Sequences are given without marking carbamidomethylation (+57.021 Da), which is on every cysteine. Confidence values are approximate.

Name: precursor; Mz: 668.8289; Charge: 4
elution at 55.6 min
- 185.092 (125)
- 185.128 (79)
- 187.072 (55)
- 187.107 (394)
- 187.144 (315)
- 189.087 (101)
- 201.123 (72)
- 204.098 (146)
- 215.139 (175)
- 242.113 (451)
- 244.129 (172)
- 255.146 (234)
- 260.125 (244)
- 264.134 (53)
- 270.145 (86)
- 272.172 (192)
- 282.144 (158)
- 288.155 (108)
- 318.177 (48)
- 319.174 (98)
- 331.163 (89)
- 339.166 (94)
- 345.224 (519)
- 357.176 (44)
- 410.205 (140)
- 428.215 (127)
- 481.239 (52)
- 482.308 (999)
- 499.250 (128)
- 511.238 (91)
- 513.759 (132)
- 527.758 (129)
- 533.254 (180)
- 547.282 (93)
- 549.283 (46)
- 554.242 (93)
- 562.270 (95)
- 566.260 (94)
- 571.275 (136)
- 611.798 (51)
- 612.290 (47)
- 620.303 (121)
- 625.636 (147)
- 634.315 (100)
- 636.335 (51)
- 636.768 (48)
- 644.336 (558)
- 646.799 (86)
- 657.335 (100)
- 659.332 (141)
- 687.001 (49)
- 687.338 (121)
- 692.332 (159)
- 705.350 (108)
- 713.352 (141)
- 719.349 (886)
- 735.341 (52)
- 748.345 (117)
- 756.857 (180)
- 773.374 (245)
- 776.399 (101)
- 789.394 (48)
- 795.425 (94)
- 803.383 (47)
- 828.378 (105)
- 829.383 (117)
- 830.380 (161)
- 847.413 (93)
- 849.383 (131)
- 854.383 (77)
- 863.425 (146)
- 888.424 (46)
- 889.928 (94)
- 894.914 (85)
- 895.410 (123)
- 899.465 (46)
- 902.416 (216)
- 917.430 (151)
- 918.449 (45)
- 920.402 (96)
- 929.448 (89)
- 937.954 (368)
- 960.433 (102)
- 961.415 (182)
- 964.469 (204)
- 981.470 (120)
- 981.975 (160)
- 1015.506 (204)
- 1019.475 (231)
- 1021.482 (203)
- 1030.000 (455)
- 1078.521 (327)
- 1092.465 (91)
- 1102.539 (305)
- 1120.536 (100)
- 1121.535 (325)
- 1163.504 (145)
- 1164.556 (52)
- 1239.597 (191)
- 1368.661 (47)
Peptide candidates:
1) SVTSAAPPSPATTHQHSLEEPSN[Deamidated]GIR | 98%
Bonds covered: 15 of 25
Order not fixed by the main ion series: S1-V2, S4-A6, P10-T12, T13-Q15, S22-N23, G24-R26
Fragment matches:
y20^3: 719.35
y6: 644.34
y3: 345.22
y19^2: 1030.00
int. TSA-18: 242.11
b2: 187.11
y17^2: 937.95
y20^2: 1078.52
y10: 1102.54
y7: 773.37
int. TSA: 260.13
y8: 902.42
y9: 1015.51
y19-17^2: 1021.48
y11: 1239.60
y18^2+i: 981.98
int. PPS: 282.14
y17^3: 625.64
b6-18: 499.25
b5-18: 428.22
y11^2: 620.30
y18^2: 981.47
b3: 288.16
y5: 547.28
y17-17^2: 929.45
int. TSAA: 331.16
b3-18: 270.15
int. PPS-18: 264.13
y19^3: 687.00
y14^2: 803.38
b4-18: 357.18

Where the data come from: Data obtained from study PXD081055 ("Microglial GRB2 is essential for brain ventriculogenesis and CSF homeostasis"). The sample is from Mus musculus. Sample conditions: material: whole brain; genotype: wild type (Grb2 fl/fl control). Protein cleavage by trypsin. Spectra were acquired by HCD fragmentation; the instrument was Q Exactive Plus.